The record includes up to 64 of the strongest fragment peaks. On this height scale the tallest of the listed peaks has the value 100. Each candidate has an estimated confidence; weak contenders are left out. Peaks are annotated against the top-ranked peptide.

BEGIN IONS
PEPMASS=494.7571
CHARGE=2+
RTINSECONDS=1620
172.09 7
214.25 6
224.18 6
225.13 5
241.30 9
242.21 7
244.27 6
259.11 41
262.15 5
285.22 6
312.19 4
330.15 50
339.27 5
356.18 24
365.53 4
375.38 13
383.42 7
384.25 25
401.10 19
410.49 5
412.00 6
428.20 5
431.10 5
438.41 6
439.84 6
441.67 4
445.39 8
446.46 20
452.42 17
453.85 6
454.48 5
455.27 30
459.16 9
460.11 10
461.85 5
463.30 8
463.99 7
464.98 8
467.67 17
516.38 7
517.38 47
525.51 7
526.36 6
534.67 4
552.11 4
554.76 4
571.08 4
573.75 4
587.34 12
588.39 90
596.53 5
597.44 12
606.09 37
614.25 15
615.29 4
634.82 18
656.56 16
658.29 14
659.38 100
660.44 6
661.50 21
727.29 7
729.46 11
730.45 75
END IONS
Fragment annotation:
262.15 → y2 +DK
375.38 → y3 +L
517.38 → y5 +AA
588.39 → y6 +A
659.38 → y7 +A
730.45 → y8 +A
259.11 → b2 +(+57.02)-SN
330.15 → b3 +A
401.10 → b4 +A
614.25 → b7 +AAA
312.19 → b3-H2O
384.25 → b4-NH3
615.29 → b7 iso1
660.44 → y7 iso1
Candidate sequences:
- (+57.02)-SNAAAAALDK (confidence 0.30)

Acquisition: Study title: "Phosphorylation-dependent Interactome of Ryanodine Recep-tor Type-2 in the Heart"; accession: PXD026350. The sample originates from Mus musculus. Experimental condition: material: heart ventricle lysate; treatment: anti-RyR2 antibody. The protease used was trypsin. For these measurements the instrument was LTQ Orbitrap Discovery and fragmentation was done by CID. Fragment m/z values are accurate only to about 0.5.